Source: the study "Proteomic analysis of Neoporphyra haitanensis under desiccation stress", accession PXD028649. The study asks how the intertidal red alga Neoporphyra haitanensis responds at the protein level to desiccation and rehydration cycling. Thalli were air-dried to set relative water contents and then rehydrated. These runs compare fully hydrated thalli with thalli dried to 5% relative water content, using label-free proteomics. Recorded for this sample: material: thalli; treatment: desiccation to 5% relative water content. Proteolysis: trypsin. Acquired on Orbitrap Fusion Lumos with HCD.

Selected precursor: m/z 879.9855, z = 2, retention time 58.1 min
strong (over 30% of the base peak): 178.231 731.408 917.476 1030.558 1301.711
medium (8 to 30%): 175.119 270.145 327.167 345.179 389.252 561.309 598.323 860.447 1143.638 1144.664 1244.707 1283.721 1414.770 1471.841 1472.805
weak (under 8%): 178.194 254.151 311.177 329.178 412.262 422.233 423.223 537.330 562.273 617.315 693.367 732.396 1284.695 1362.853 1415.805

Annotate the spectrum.
175.12 → y1+ +R
389.25 → y3+ +TL
561.31 → y5+ +GD
731.41 → y7+ +GI
860.45 → y8+ +E
917.48 → y9+ +G
1030.56 → y10+ +L
1143.64 → y11+ +L
1244.71 → y12+ +T
1301.71 → y13+ +G
1414.77 → y14+ +I
1471.84 → y15+ +G
345.18 → b4+
1283.72 → y13-H2O+
1284.70 → y13-NH3+
270.15 → b3-H2O+
327.17 → b4-H2O+
598.32 → b7-H2O+

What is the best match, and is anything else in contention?
- SSIGIGTLLGEGIGDTLR | 99%

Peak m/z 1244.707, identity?
That peak, m/z 1244.707, is y12+: the last 12 residues (TLLGEGIGDTLR), charge 1+.

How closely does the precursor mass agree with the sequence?
Theory gives m/z 879.9834; the error is then +2.3 ppm.